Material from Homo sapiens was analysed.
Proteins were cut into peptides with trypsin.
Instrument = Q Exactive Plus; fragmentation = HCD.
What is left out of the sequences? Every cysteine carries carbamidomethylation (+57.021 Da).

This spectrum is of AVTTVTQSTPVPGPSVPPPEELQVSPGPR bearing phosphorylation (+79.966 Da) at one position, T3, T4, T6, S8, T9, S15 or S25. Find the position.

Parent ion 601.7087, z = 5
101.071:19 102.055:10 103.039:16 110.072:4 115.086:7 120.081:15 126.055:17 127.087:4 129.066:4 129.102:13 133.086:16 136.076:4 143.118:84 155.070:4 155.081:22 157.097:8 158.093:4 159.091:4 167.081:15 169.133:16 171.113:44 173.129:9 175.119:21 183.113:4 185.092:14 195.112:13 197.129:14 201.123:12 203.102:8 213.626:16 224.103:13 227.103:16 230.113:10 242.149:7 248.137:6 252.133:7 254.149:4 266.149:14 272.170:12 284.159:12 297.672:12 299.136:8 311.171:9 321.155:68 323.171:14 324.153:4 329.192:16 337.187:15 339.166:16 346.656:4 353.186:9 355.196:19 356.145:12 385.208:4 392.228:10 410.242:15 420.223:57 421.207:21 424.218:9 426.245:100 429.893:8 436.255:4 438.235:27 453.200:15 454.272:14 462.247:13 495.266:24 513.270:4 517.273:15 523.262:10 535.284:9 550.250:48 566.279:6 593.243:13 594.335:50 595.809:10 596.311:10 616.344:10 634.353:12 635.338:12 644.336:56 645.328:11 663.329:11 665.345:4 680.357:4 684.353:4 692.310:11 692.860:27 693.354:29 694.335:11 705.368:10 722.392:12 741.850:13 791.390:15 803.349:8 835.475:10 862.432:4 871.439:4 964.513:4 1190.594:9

y5 at 593.243, y13²⁺ at 741.850 and y14²⁺ at 791.390 will fit S25 but will not fit S15. ion(s): y5 at 593.243, y13²⁺ at 741.850 and y14²⁺ at 791.390 | fits: S25 | does not fit: T9. The signal assigned to y5 at 593.243, y13²⁺ at 741.850 and y14²⁺ at 791.390 is compatible with S25 and not with S8. The modified residue is S25: AVTTVTQSTPVPGPSVPPPEELQVS(ph)PGPR.

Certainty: confident
Assignments: 101.07 Q immonium, 102.06 E immonium, 127.09 PG-CO internal, 143.12 a2, 155.08 PG internal, 157.10 PS-CO internal, 158.09 y1-NH3, 167.08 PS-H2O internal, 169.13 PV-CO internal, 171.11 b2, 173.13 VT-CO internal, 175.12 y1, 183.11 VT-H2O internal, 185.09 PS internal, 195.11 PP internal, 197.13 PV internal, 201.12 VT internal, 203.10 TT internal, 213.63 y4²⁺, 227.10 PE internal, 230.11 TQ internal, 242.15 LQ internal, 248.14 y5-H3PO4²⁺, 252.13 PGP internal, 254.15 b3-H2O, 266.15 PSV-H2O internal, 272.17 y2, 284.16 PSV internal, 297.67 y6-H3PO4²⁺, 324.15 PPE internal, 329.19 y3, 339.17 PGPS internal, 346.66 y6²⁺, 355.20 b4-H2O, 356.15 PEE internal, 385.21 STPV internal, 421.21 PPPE internal, 426.25 y4, 438.24 PGPSV internal, 453.20 PPEE internal, 495.27 y5-H3PO4, 535.28 PVPGPS internal, 550.25 PPPEE internal, 566.28 PPEEL internal, 593.24 y5, 594.34 y6-H3PO4, 595.81 y11-H3PO4²⁺, 596.31 y11-H3PO4²⁺ isotope, 644.34 y12-H3PO4²⁺, 663.33 PPPEEL internal, 684.35 b7-NH3, 692.31 y6, 692.86 y13-H3PO4²⁺, 694.34 PPEELQ internal, 722.39 y7-H3PO4, 741.85 y13²⁺, 791.39 y14²⁺, 803.35 y7-NH3, 835.48 y8-H3PO4, 964.51 y9-H3PO4